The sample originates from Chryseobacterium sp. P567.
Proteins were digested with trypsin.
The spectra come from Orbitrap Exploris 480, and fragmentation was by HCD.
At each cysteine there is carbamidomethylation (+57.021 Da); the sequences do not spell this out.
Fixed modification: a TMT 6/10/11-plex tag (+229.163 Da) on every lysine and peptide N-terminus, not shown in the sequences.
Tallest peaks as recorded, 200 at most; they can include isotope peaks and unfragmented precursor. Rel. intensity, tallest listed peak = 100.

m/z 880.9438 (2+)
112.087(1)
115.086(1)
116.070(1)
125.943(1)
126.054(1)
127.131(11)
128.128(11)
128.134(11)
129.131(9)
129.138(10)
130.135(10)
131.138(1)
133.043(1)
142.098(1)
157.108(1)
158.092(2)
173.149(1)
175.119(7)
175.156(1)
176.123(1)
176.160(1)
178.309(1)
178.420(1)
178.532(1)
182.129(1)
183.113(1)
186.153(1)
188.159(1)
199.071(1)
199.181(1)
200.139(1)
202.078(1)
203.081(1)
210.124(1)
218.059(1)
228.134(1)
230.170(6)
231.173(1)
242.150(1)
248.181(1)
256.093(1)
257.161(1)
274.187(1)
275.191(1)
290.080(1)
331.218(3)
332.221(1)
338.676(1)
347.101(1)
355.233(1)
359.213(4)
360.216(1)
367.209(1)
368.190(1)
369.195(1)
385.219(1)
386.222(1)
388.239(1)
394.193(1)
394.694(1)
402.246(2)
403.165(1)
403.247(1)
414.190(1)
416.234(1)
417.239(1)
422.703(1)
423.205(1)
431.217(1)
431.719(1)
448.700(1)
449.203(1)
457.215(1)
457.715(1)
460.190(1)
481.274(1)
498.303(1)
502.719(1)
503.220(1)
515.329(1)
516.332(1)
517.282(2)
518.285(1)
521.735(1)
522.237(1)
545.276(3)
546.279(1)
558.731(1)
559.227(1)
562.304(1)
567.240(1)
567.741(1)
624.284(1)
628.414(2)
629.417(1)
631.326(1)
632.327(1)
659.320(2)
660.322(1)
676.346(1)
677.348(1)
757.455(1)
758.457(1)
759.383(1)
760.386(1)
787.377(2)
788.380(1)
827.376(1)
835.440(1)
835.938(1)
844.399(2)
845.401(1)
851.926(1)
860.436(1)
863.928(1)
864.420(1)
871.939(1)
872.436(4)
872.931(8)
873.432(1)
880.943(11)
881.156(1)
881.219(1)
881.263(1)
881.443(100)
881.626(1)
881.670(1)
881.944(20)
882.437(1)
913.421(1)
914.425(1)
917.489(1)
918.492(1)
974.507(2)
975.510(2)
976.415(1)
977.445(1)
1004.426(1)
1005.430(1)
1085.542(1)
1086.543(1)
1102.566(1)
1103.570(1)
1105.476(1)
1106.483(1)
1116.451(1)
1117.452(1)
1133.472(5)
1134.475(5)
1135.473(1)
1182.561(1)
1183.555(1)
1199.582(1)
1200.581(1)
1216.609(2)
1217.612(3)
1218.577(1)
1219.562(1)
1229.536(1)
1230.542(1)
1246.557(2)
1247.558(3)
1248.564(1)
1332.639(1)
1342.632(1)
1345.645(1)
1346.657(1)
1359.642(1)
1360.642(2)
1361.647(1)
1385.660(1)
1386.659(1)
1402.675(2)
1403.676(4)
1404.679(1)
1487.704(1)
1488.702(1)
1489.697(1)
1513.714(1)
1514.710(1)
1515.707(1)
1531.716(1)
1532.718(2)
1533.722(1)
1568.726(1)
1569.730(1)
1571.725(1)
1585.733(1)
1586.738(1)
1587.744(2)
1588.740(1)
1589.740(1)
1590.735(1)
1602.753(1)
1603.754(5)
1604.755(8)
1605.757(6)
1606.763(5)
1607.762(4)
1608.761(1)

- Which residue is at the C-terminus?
  It is arginine (R).

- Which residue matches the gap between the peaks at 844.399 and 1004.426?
  The step is 160.027; cysteine (C) with carbamidomethylation has residue mass 160.031 and matches it.

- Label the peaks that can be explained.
  175.12 -> y1+ +R, 274.19 -> y2+ +V, 402.25 -> y3+ +Q, 515.33 -> y4+ +I, 628.41 -> y5+ +I, 757.46 -> y6+ +E, 917.49 -> y7+ +C, 974.51 -> y8+ +G, 1102.57 -> y9+ +Q, 1216.61 -> y10+ +N, 1345.65 -> y11+ +E, 1402.68 -> y12+ +G, 359.21 -> b1+ +E, 416.23 -> b2+ +G, 545.28 -> b3+ +E, 659.32 -> b4+ +N, 787.38 -> b5+ +Q, 844.40 -> b6+ +G, 1004.43 -> b7+ +C, 1133.47 -> b8+ +E, 1246.56 -> b9+ +I, 1359.64 -> b10+ +I, 1487.70 -> b11+ +Q, 157.11 -> y1-H2O+, 158.09 -> y1-NH3+, 257.16 -> y2-NH3+, 385.22 -> y3-NH3+, 498.30 -> y4-NH3+, 1085.54 -> y9-NH3+, 1199.58 -> y10-NH3+, 827.38 -> b6-NH3+, 1116.45 -> b8-NH3+, 1229.54 -> b9-NH3+, 331.22 -> a1+, 388.24 -> a2+, 517.28 -> a3+, 631.33 -> a4+, 759.38 -> a5+, 1105.48 -> a8+, 871.94 -> prec-H2O++, 872.44 -> prec-NH3++, 880.94 -> prec++, 200.14 -> QV-CO internal, 218.06 -> GC internal, 228.13 -> QV internal, 242.15 -> IQ internal, 290.08 -> CE internal, 347.10 -> GCE internal, 355.23 -> IIQ internal, 403.17 -> CEI internal, 112.09 -> imm R-NH3, 133.04 -> imm C(cam), 230.17 -> whole tag, 127.13 -> tag reporter, 128.13 -> tag reporter, 128.13 -> tag reporter, 129.13 -> tag reporter, 129.14 -> tag reporter, 130.14 -> tag reporter, 131.14 -> tag reporter, 176.12 -> y1+ 13C, 231.17 -> whole tag 13C, 275.19 -> y2+ 13C, 332.22 -> a1+ 13C, 360.22 -> b1+ 13C, 386.22 -> y3-NH3+ 13C, 403.25 -> y3+ 13C, 417.24 -> b2+ 13C, 516.33 -> y4+ 13C, 518.29 -> a3+ 13C, 546.28 -> b3+ 13C, 629.42 -> y5+ 13C, 632.33 -> a4+ 13C, 660.32 -> b4+ 13C, 758.46 -> y6+ 13C, 760.39 -> a5+ 13C, 788.38 -> b5+ 13C, 845.40 -> b6+ 13C, 872.93 -> prec-NH3++ 13C, 873.43 -> prec-NH3++ 13C2, 918.49 -> y7+ 13C, 975.51 -> y8+ 13C, 1005.43 -> b7+ 13C, 1086.54 -> y9-NH3+ 13C, 1103.57 -> y9+ 13C, 1106.48 -> a8+ 13C, 1117.45 -> b8-NH3+ 13C, 1134.48 -> b8+ 13C, 1135.47 -> b8+ 13C2, 1200.58 -> y10-NH3+ 13C, 1230.54 -> b9-NH3+ 13C, 1247.56 -> b9+ 13C, 1248.56 -> b9+ 13C2

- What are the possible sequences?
  EGENQGCEIIQVR [near certain, 99%]

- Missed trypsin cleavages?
  No, none.

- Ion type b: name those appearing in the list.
  b1, b2, b3, b4, b5, b6, b7, b8, b9, b10 and b11.